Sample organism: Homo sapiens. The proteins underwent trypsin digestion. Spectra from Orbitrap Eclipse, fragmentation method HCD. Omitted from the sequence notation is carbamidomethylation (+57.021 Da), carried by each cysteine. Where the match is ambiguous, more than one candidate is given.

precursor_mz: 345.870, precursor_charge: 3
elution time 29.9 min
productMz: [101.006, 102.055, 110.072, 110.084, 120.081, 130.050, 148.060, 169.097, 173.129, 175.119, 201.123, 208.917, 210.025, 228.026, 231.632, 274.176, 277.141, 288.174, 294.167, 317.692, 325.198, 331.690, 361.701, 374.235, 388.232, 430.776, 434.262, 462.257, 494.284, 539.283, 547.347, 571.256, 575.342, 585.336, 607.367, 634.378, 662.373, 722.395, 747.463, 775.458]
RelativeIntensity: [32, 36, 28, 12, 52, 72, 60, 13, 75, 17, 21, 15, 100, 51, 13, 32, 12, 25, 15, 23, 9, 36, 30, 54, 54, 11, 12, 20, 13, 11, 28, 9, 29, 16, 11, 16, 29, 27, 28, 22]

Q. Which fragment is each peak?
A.
m/z 173.129: a2
m/z 130.050: y1-H2O
m/z 148.060: y1
m/z 388.232: b7^2+
m/z 102.055: immonium E
m/z 361.701: y6^2+
m/z 747.463: a7
m/z 110.072: immonium H
m/z 722.395: y6
m/z 775.458: b7
m/z 201.123: b2
m/z 462.257: HRPA internal
m/z 585.336: y5
m/z 494.284: SLHR internal
m/z 607.367: b5
m/z 325.198: RPA internal

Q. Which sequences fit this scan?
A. LSLHRPALE
Estimated confidence: 99%
Not ruled out: none in contention

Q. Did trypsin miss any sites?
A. Count: 0.

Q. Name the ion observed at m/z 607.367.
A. m/z 607.367 is identified as b5, representing the first 5 residues (LSLHR), charge 1+.

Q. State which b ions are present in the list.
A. b2, b5 and b7.

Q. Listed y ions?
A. y1, y5 and y6.